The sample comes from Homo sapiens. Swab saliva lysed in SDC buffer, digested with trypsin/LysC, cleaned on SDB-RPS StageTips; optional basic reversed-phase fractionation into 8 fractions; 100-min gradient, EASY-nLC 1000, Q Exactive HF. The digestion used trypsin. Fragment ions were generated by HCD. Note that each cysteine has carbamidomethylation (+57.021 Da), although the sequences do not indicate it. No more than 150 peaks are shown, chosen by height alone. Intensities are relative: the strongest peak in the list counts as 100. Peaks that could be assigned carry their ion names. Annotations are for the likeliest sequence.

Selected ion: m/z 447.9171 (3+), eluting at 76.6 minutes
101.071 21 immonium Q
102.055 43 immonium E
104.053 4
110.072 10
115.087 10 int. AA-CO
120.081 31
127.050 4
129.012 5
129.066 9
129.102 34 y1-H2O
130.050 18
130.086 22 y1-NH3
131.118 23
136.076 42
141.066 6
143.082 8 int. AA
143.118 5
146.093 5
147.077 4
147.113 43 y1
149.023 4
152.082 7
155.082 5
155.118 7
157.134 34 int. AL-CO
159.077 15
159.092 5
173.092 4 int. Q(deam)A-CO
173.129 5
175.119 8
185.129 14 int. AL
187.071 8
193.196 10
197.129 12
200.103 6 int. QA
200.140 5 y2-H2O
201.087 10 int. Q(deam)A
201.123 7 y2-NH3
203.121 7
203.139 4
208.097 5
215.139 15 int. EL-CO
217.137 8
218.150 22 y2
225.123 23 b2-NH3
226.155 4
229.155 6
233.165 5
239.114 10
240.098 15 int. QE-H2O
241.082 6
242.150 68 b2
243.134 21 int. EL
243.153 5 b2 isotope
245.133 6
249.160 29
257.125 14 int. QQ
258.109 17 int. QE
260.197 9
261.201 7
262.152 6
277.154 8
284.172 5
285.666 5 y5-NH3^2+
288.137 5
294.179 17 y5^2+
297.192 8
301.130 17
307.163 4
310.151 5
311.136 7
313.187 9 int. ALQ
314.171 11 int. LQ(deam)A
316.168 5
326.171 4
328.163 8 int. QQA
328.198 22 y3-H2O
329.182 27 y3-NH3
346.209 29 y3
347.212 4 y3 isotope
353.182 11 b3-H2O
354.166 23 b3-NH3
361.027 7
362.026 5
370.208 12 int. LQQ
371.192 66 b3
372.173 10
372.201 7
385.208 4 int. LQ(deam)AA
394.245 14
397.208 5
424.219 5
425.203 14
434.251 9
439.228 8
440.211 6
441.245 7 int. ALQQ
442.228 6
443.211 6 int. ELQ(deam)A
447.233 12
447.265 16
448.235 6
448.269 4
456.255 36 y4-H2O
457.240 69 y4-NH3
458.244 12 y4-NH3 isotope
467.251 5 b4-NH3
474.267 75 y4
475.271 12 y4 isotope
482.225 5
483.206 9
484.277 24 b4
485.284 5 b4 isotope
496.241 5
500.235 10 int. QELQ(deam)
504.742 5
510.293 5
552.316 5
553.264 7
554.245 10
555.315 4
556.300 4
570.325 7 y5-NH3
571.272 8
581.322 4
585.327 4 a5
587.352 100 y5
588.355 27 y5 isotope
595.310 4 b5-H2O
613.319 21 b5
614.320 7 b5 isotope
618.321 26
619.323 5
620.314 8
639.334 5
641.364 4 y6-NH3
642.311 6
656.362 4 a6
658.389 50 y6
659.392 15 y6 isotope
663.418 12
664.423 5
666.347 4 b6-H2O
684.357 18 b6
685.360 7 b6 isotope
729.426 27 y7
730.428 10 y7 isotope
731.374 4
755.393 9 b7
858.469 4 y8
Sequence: LQELQ(deam)AALQQAK
How sure: very high